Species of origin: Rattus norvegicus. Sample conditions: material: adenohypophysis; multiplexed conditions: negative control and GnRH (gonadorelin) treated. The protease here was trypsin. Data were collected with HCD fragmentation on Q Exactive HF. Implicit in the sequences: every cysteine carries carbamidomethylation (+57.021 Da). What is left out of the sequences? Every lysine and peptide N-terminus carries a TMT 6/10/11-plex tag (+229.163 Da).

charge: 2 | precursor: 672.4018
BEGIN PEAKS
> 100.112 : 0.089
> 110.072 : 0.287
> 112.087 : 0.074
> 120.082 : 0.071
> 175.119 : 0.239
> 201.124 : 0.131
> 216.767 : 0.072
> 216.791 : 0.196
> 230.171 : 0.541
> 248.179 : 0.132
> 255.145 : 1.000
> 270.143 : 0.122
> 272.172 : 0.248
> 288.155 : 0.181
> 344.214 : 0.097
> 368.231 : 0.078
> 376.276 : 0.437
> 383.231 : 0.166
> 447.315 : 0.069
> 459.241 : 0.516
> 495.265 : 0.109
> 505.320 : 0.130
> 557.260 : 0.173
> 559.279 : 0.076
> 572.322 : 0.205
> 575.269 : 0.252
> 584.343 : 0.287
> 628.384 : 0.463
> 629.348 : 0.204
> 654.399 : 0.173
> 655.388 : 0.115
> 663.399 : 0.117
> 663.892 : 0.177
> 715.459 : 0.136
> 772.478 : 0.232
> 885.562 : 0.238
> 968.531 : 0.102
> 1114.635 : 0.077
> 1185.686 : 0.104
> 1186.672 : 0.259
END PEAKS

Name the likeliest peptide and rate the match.
NDLGPIEK
Chance of being right: 99%

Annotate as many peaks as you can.
230.171 = tag ion, 459.241 = b2, 376.276 = y1, 885.562 = y6, 772.478 = y5, 572.322 = b3, 629.348 = b4, 663.892 = parent-NH3^2, 715.459 = y4, 505.320 = y2, 663.399 = parent-H2O^2, 968.531 = b7, 344.214 = b1

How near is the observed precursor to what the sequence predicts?
The mass error is +2.1 ppm, as the calculated m/z is 672.4004.

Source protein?
Calcium uptake protein 2, mitochondrial (Micu2, F1LMJ8), residues 101 to 108.